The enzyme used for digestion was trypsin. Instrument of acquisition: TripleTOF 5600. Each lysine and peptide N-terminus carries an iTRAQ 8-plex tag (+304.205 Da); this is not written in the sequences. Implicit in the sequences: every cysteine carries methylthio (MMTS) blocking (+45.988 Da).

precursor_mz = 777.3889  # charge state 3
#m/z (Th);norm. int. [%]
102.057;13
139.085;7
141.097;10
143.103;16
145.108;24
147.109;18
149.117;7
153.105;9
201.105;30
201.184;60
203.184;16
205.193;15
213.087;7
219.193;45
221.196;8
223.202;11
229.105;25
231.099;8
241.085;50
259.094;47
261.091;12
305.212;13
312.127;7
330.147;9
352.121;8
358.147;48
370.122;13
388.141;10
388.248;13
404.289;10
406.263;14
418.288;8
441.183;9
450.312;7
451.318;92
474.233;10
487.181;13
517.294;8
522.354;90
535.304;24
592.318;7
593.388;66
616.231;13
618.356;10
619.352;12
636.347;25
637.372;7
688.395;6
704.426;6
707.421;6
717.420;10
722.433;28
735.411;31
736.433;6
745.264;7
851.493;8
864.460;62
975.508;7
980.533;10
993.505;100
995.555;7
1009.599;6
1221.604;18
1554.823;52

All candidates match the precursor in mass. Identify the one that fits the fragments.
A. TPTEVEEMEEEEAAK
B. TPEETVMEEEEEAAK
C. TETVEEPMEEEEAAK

The answer is C. The counts of b and y ions that match are 8 for A, 8 for B and 13 for C.

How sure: firm
Peak annotations: 213.09 = internal ET-H2O; 231.10 = internal ET; 259.09 = internal EE; 261.09 = internal ME; 305.21 = whole tag; 406.26 = b1; 451.32 = y1; 517.29 = b2-H2O; 522.35 = y2; 535.30 = b2; 593.39 = y3; 616.23 = internal PMEEE; 636.35 = b3; 704.43 = y4-H2O; 707.42 = a4; 717.42 = b4-H2O; 722.43 = y4; 735.41 = b4; 851.49 = y5; 864.46 = b5; 975.51 = b6-H2O; 980.53 = y6; 993.51 = b6; 1221.60 = b8